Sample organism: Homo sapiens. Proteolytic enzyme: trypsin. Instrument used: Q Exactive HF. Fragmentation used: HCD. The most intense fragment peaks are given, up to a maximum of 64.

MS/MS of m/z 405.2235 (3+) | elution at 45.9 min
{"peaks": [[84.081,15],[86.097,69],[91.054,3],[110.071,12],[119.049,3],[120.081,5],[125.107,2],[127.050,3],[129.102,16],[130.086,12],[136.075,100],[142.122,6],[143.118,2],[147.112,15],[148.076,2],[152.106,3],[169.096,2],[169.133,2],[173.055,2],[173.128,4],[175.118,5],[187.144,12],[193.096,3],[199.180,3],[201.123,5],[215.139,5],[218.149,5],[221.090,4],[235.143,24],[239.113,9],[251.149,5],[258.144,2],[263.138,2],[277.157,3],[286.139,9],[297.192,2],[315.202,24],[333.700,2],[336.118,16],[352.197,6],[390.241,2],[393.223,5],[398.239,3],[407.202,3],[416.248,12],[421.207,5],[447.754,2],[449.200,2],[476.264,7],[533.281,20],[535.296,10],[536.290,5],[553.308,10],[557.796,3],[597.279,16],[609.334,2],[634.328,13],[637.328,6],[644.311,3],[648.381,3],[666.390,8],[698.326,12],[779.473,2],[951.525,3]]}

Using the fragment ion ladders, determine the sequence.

A precursor at m/z 405.2235 with charge 3+ means a neutral mass of 1212.649 Da.

Series: y; read from: C-terminus; start: water plus a proton (19.018):
y1 147.112: +128.094 = K
y2 218.149: +71.037 = A
y3 315.202: +97.053 = P
y4 416.248: +101.046 = T
y5 553.308: +137.060 = H
y6 666.390: +113.082 = L/I
y7 779.473: +113.083 = L/I
y9 951.525: +172.052 = a gap consistent with D + G
MH+ minus the last y ion: 262.13 = a gap consistent with V + Y

Combined: <262.13><172.052>LLHTPAK. These steps give only the mass of each gap. L stands for leucine or isoleucine, which have the same mass.

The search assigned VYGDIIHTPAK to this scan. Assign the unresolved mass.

VY weighs 262.132, for the gap of 262.13.
GD weighs 172.048, for the gap of 172.052.
Calculated mass 1212.650 Da; observed 1212.649 Da.

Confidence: very high, 99%
Fragment matches:
- 84.081: imm. K-NH3
- 86.097: imm. L/I
- 110.071: imm. H
- 129.102: y1-H2O+
- 130.086: y1-NH3+
- 136.075: imm. Y
- 147.112: y1+
- 169.096: internal-PA
- 173.055: internal-GD
- 193.096: internal-YG-CO
- 201.123: y2-NH3+
- 218.149: y2+
- 221.090: internal-YG
- 235.143: a2+
- 239.113: internal-HT
- 251.149: internal-IH
- 263.138: b2+
- 277.157: y5++
- 286.139: internal-GDI
- 297.192: y3-H2O+
- 315.202: y3+
- 333.700: y6++
- 336.118: internal-YGD
- 352.197: internal-IHT
- 390.241: y7++
- 398.239: y4-H2O+
- 407.202: internal-HTPA
- 416.248: y4+
- 447.754: y8++
- 449.200: internal-YGDI
- 476.264: y9++
- 535.296: y5-H2O+
- 553.308: y5+
- 557.796: y10++
- 648.381: y6-H2O+
- 666.390: y6+
- 779.473: y7+
- 951.525: y9+